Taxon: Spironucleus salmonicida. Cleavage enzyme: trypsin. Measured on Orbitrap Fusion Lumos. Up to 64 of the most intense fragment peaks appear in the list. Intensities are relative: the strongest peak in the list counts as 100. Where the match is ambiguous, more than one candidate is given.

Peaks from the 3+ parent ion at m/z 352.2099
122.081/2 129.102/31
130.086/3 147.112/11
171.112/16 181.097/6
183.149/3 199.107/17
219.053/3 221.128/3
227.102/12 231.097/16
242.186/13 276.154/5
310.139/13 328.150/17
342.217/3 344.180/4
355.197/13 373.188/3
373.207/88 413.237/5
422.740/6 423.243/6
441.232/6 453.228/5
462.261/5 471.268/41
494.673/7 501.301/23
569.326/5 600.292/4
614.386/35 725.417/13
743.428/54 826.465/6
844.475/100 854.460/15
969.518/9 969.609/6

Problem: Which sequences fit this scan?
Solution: IPTEIKPEK
ID confidence: very high
Other candidates: none in contention

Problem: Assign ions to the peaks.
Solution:
147.112	y1
276.154	y2
373.207	y3
501.301	y4
614.386	y5
743.428	y6
844.475	y7
422.740	y7 2+
471.268	y8 2+
441.232	b4
129.102	y1-H2O
130.086	y1-NH3
355.197	y3-H2O
725.417	y6-H2O
826.465	y7-H2O
462.261	y8-H2O 2+
183.149	a2
413.237	a4
171.112	PT-CO internal
181.097	PT-H2O internal
199.107	PT internal
227.102	PE internal
231.097	TE internal
242.186	IK internal
310.139	PTE-H2O internal
328.150	PTE internal
344.180	TEI internal
569.326	PTEIK internal
423.243	y7 2+ isotope